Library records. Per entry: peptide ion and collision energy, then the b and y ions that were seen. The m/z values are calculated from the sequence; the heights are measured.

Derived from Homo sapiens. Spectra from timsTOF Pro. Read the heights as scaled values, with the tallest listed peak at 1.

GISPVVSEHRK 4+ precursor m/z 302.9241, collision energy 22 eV
328.677 1.00 (y5++), 440.273 0.69 (y3), 569.315 0.65 (y4), 656.347 0.19 (y5), 854.484 0.41 (y7)

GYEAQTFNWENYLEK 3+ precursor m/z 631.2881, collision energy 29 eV
389.239 0.41 (y3), 421.172 0.56 (b4), 491.237 1.00 (y7++), 548.259 0.90 (y8++), 549.230 0.48 (b5),
552.303 0.67 (y4), 650.278 0.45 (b6), 666.346 0.70 (y5), 736.346 0.48 (y11++), 795.388 0.91 (y6),
981.468 0.23 (y7), 1095.510 0.38 (y8)

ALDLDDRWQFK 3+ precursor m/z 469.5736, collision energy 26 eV
382.714 0.77 (y5++), 422.240 0.76 (y3), 554.283 0.74 (y8++), 611.796 0.76 (y9++), 668.338 1.00 (y10++),
764.420 0.78 (y5), 994.474 0.64 (y7)

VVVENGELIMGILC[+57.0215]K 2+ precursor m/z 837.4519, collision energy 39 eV
199.144 0.14 (b2), 298.213 0.16 (b3), 307.143 0.45 (y2), 420.228 0.61 (y3), 427.255 0.45 (b4),
533.312 0.27 (y4), 541.298 0.24 (b5), 590.333 1.00 (y5), 598.320 0.13 (b6), 721.374 0.90 (y6),
727.362 0.26 (b7), 834.458 0.43 (y7), 840.446 0.30 (b8), 947.542 0.44 (y8), 953.530 0.15 (b9),
1076.584 0.03 (y9), 1084.571 0.08 (b10), 1133.606 0.18 (y10), 1141.592 0.12 (b11), 1247.649 0.04 (y11),
1254.676 0.05 (b12), 1376.691 0.12 (y12), 1475.760 0.02 (y13)

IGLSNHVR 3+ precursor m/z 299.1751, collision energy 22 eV
263.148 0.11 (y4++), 274.187 0.38 (y2), 306.664 0.52 (y5++), 411.246 1.00 (y3), 525.289 0.42 (y4),
612.321 0.45 (y5)

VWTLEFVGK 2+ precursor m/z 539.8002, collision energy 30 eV
286.155 0.46 (b2), 303.203 0.47 (y3), 387.203 0.32 (b3), 450.271 0.47 (y4), 579.314 0.89 (y5),
629.329 0.45 (b5), 692.398 0.36 (y6), 793.445 1.00 (y7), 979.525 0.40 (y8)

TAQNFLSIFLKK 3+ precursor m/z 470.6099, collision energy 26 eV
275.208 0.27 (y2), 388.292 0.34 (y3), 415.194 0.28 (b4), 498.318 0.26 (y8++), 535.360 1.00 (y4),
555.340 0.36 (y9++), 562.262 0.34 (b5), 648.444 0.21 (y5), 735.476 0.37 (y6), 762.378 0.04 (b7),
848.560 0.27 (y7), 995.629 0.15 (y8)

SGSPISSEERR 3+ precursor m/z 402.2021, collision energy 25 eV
382.188 1.00 (y6++), 438.730 0.23 (y7++), 460.263 0.41 (y3), 487.257 0.38 (y8++), 529.262 0.41 (b6),
530.773 0.32 (y9++), 616.294 0.05 (b7), 763.369 0.05 (y6), 876.453 0.23 (y7)

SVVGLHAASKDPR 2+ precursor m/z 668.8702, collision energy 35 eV
272.172 1.00 (y2), 602.326 0.34 (y5), 673.363 0.18 (y6), 735.415 0.33 (b8), 744.400 0.45 (y7),
881.459 0.48 (y8), 1065.569 0.48 (b11)